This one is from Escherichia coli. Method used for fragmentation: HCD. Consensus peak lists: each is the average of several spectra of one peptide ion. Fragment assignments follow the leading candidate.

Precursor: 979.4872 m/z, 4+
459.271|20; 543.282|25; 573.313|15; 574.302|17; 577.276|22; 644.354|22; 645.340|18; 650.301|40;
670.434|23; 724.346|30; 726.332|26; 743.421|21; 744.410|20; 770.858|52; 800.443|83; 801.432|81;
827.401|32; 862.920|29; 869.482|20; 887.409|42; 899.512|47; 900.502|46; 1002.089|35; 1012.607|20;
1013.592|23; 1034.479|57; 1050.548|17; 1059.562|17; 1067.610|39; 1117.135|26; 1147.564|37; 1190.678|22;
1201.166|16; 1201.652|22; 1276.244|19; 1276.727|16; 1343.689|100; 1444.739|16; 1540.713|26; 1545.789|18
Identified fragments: b5 543.282 | y4 577.276 | y5 724.346 | b8 869.482 | y6 887.409 | y7 1034.479 | y8 1147.564 | y10 1343.689 | y11 1444.739 | y12 1545.789
Candidate: SVENIVNINESNLQQVLEQSMTTPVLFYFWSER (0.90)
Elemental formula: C175H268N44O56S
Matched intensity: 29%
Bond coverage: 10 of 32
Protein match: Chaperedoxin (cnoX, P77395)
Order not shown by the fragments: S1-I5, V6-I8, N9-M21, P24-V25, W30-R33